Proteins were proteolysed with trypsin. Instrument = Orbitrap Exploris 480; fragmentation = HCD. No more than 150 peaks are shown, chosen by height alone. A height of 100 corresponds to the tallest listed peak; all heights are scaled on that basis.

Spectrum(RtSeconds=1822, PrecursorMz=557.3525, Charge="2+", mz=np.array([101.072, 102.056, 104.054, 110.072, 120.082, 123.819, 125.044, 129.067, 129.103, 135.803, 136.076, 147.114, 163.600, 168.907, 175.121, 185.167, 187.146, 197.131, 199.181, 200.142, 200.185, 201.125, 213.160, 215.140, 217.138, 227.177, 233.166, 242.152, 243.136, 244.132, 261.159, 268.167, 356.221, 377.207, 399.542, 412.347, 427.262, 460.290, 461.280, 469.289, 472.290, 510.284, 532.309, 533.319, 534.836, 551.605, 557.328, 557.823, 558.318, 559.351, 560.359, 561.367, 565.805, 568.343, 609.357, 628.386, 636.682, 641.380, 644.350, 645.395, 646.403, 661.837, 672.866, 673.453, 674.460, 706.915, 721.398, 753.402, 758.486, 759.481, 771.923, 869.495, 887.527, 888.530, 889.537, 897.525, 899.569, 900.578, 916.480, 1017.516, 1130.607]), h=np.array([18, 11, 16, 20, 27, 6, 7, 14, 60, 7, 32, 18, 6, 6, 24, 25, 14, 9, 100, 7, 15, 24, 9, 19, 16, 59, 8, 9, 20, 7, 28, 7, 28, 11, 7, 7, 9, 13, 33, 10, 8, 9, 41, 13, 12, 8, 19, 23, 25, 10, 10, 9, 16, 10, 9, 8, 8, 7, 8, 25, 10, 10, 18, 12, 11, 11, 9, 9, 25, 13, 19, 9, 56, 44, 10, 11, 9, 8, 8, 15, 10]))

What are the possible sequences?
LLELLATVNK (0.99)

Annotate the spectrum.
imm. E 102.06, y1-H2O 129.10, y1 147.11, a2 199.18, a2 M+1 200.19, b2 227.18, y2-NH3 244.13, y2 261.16, b3 356.22, int(ELLA) 427.26, y4 461.28, y5 532.31, y6 645.40, y6 M+1 646.40, y7 758.49, y8 887.53, y8 M+1 888.53, y8 M+2 889.54

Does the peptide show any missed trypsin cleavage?
None present.